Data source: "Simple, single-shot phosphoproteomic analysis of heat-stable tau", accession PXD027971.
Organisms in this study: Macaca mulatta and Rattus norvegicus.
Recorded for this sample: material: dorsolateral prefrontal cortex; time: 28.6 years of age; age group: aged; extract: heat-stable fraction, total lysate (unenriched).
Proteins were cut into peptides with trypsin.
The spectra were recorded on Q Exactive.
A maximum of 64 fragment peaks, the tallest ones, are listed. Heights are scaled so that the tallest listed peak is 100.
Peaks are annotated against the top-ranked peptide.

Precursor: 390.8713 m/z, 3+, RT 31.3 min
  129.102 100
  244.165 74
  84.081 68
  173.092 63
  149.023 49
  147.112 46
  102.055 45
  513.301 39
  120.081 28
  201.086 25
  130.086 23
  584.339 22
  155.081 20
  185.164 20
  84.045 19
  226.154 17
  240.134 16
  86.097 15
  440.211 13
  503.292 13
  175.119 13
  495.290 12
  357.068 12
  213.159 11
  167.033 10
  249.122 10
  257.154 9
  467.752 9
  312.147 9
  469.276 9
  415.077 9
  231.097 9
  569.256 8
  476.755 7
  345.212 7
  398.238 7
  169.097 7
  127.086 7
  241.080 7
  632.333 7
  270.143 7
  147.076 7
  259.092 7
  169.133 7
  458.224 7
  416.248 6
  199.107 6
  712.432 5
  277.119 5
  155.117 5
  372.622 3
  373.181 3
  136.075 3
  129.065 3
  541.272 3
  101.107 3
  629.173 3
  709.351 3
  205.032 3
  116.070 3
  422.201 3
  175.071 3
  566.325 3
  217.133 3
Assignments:
- 84.045: imm E-H2O
- 84.081: imm K-NH3
- 101.107: imm K
- 102.055: imm E
- 129.102: y1-H2O
- 130.086: y1-NH3
- 147.112: y1
- 173.092: a2
- 201.086: b2
- 226.154: y2-H2O
- 240.134: int. APA
- 244.165: y2
- 257.154: y5++
- 270.143: int. PAT
- 345.212: y3
- 398.238: y4-H2O
- 416.248: y4
- 458.224: int. EEKA
- 476.755: y9-H2O++
- 495.290: y5-H2O
- 513.301: y5
- 566.325: y6-H2O
- 569.256: b5-H2O
- 584.339: y6
- 712.432: y7
Likeliest peptide: AEEEKAPATPK
ID confidence: 99%
PTMs: none | Chemical formula: C50H83N13O19 | Intensity explained: 64% | Bond coverage: 8 of 10 | Neutral mass: 1169.592 Da | Order not shown by the fragments: A1-E2